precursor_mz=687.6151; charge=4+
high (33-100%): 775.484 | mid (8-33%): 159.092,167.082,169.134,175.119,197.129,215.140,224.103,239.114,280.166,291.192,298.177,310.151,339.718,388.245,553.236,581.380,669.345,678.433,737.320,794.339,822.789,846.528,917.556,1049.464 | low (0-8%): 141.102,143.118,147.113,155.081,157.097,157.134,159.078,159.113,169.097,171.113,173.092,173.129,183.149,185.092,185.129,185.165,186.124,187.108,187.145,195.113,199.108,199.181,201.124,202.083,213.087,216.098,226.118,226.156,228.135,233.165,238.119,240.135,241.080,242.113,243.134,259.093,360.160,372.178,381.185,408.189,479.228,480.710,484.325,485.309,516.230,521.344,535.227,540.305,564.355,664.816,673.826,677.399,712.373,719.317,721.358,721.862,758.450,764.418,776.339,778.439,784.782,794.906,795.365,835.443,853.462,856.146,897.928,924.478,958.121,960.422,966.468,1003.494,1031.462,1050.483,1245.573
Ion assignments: 141.102 [internal AP-CO]; 155.081 [internal GP]; 157.097 [internal PS-CO]; 157.134 [internal LA-CO]; 159.078 [internal SA]; 167.082 [internal PS-H2O]; 169.097 [internal AP]; 169.134 [internal PV-CO]; 173.129 [internal VT-CO]; 175.119 [y1]; 185.092 [internal PS]; 185.129 [internal LA]; 187.145 [internal TI-CO]; 195.113 [internal PP]; 197.129 [internal PV]; 201.124 [internal VT]; 213.087 [internal DP]; 215.140 [internal TI]; 224.103 [internal PSG-H2O]; 239.114 [b2]; 240.135 [internal AAP]; 241.080 [internal EE-H2O]; 242.113 [internal PSG]; 243.134 [internal IE]; 259.093 [internal EE]; 280.166 [internal PVT-H2O]; 291.192 [y5++]; 298.177 [internal PVT]; 310.151 [b3]; 339.718 [y6++]; 360.160 [b8-H2O++]; 372.178 [internal IEE]; 381.185 [b4]; 388.245 [y7++]; 480.710 [b11-H2O++]; 484.325 [y4]; 516.230 [b12-H2O++]; 535.227 [b6-H2O]; 540.305 [internal PVTIE]; 553.236 [b6]; 564.355 [y5-NH3]; 581.380 [y5]; 664.816 [b15-H2O++]; 669.345 [internal PVTIEE]; 673.826 [b15++]; 678.433 [y6]; 719.317 [b8-H2O]; 721.358 [b16-H2O++]; 721.862 [b16-H2O++ iso1]; 737.320 [b8]; 758.450 [y7-NH3]; 775.484 [y7]; 776.339 [b9-H2O]; 794.339 [b9]; 846.528 [y8]; 917.556 [y9]; 960.422 [b11-H2O]; 1031.462 [b12-H2O]; 1049.464 [b12]; 1245.573 [b14]
First choice: THAAGDPSGPSAPVTIEELAAPPPPVLR - 99%
Mods: none; Explained intensity: 79%; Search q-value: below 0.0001; Protein: Alpha-1-B glycoprotein (A1BG, F6VJR6); Protein positions: 189-216; Species: Equus caballus; Neutral mass: 2746.431 Da; Residues the ladder does not order: T1-H2, G5-D6, P7-S8, P10-A12, P13-V14, I16-L19, P25-L27

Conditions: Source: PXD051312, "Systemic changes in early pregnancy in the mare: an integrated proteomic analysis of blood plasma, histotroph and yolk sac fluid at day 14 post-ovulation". Origin (species): Equus caballus. Plasma lysed in Na2CO3 with inhibitors, sonicated, urea/thiourea denatured, reduced (DTT), alkylated (iodoacetamide), Lys-C/trypsin digested, lipids precipitated with formic acid, desalted; processed in batches of 12; LC-MS/MS on Orbitrap (Exactive Plus / Exploris 480). Digest: trypsin. The method of fragmentation was HCD.